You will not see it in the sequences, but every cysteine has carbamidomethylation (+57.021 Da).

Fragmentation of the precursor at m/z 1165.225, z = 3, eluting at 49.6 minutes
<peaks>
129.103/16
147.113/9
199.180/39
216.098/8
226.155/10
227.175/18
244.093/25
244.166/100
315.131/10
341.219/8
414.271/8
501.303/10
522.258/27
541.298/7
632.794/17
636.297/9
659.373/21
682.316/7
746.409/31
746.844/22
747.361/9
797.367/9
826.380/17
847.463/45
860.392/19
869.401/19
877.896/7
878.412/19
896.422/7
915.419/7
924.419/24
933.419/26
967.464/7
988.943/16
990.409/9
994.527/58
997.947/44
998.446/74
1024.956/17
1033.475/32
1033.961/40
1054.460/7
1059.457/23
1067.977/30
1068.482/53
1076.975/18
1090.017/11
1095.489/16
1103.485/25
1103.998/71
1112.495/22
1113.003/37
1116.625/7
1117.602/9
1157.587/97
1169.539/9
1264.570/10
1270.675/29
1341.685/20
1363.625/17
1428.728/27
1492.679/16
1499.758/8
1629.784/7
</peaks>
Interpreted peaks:
ion	m/z
y1 +K	147.113
y2 +P	244.166
y4 +GL	414.271
y5 +S	501.303
y7 +GT	659.373
y8 +S	746.409
y9 +T	847.463
y10 +F	994.527
y11 +Y	1157.587
y12 +I	1270.675
y13 +A	1341.685
y14 +S	1428.728
y15 +A	1499.758
b2 +LL	227.175
b3 +N	341.219
b5 +EA	541.298
b11	1264.570
b11 2+	632.794
b12 +V	1363.625
b12 2+	682.316
b13 +E	1492.679
b13 2+	746.844
b14 2+ +T	797.367
b16 2+ +GS	869.401
b17 2+ +Q	933.419
b18 2+ +E	997.947
b19 2+ +A	1033.475
b20 2+ +S	1076.975
b21 2+ +A	1112.495
y1-H2O	129.103
y2-H2O	226.155
b16-H2O 2+	860.392
b17-H2O 2+	924.419
b18-H2O 2+	988.943
b19-NH3 2+	1024.956
b20-H2O 2+	1067.977
b20-NH3 2+	1068.482
b21-H2O 2+	1103.485
b21-NH3 2+	1103.998
a2	199.180
SQ internal	216.098
NE internal	244.093
NEA internal	315.131
b18 2+ iso1	998.446
b21 2+ iso1	1113.003
Suggested sequence: LLNEASTTHHCVETGSQEASAIYFTSGTSGLPK [near certain]
Modifications: only the fixed ones | Theoretical neutral mass: 3492.6467 Da | Bonds covered: 22 of 32 | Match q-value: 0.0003 | Order taken from the database: E4-A5, S6-C11, G15-S16, G27-T28, G30-L31

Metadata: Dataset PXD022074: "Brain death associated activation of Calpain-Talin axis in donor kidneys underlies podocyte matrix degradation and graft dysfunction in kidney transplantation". Organism(s): Homo sapiens. The sample: run type: fraction series; material: kidney cortex biopsy, pooled; fraction: gel slice 12. Peptides were generated by digestion with trypsin. The instrument was Q Exactive HF.